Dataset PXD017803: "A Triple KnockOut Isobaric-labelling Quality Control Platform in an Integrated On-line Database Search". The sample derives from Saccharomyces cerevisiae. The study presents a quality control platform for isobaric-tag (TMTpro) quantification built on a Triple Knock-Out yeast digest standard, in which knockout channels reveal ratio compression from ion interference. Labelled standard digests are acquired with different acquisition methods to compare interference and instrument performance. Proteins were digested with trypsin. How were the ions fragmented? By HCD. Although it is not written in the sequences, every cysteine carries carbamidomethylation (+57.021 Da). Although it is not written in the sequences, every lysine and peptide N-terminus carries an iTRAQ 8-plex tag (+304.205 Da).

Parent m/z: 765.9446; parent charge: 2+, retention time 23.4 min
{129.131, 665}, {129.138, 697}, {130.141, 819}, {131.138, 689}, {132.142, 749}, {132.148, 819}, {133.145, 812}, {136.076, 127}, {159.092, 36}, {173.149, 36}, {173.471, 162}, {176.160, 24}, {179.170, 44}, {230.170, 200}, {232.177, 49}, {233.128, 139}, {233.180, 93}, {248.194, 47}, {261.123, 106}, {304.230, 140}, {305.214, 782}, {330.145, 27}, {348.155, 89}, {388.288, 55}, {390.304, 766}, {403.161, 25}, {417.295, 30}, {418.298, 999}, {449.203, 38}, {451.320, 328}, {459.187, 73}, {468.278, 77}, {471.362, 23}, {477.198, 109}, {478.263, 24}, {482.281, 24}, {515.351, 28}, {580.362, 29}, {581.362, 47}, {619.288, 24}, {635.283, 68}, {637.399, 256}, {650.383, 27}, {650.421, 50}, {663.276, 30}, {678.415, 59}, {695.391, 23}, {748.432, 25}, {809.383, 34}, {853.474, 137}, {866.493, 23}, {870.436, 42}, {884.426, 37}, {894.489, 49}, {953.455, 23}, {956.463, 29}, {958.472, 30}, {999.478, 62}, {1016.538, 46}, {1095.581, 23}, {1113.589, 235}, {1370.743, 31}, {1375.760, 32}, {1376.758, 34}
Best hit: LPYSEWK (high)
PTMs: only the fixed ones
Molecular formula: C59[13C]14H111N15[15N]2O18
Matched intensity: 37%
Bond coverage: 5 of 6
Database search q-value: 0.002
Taxon: Saccharomyces cerevisiae
Precursor neutral mass: 1529.875 Da
Residues whose order the peaks leave open: S4-E5
Fragment ions: 418.298 is b(1), 305.214 is whole tag, 390.304 is a(1), 451.320 is y(1), 637.399 is y(2), 1113.589 is y(6), 853.474 is y(4), 136.076 is Imm-Y, 477.198 is internal PYSE, 348.155 is internal PYS, 678.415 is b(3), 650.421 is a(3), 894.489 is b(5), 1016.538 is y(5), 159.092 is Imm-W, 663.276 is internal PYSEW, 515.351 is b(2), 330.145 is internal PYS-H2O, 403.161 is internal SEW, 748.432 is y(3)-H2O, 866.493 is a(5), 1095.581 is y(6)-H2O